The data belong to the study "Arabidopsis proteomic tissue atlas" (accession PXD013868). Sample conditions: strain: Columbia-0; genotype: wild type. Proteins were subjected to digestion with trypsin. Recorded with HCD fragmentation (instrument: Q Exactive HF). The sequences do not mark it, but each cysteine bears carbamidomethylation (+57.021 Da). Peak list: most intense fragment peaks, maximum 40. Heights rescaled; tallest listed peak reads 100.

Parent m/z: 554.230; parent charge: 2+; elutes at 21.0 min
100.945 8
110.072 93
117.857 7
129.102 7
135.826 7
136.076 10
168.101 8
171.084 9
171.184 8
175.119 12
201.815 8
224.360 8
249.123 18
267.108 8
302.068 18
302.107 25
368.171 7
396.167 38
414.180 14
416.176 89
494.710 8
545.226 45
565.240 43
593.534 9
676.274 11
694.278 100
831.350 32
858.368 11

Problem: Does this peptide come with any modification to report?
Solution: No, nothing to report.

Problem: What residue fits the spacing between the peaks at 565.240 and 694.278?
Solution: Gap 129.038: glutamate (E), residue mass 129.043.

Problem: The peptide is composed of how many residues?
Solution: The peptide has 8 residues.

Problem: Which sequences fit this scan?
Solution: EFHEETCR
Certainty: 0.99

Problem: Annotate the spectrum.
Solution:
| m/z | ion |
|---|---|
| 110.07 | imm H |
| 175.12 | y1 |
| 249.12 | a2 |
| 267.11 | internal HE |
| 396.17 | b3-H2O |
| 414.18 | b3 |
| 416.18 | y6^2+ |
| 545.23 | precursor-H2O^2+ |
| 565.24 | y4 |
| 676.27 | y5-H2O |
| 694.28 | y5 |
| 831.35 | y6 |

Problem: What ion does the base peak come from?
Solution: The ion y5 accounts for m/z 694.278: the last 5 residues (EETCR), charge 1+.

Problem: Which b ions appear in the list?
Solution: b3.

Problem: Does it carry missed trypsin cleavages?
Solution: Missed cleavages: none.

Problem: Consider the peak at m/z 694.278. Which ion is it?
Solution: m/z 694.278: y5, the last 5 residues (EETCR), charge 1+.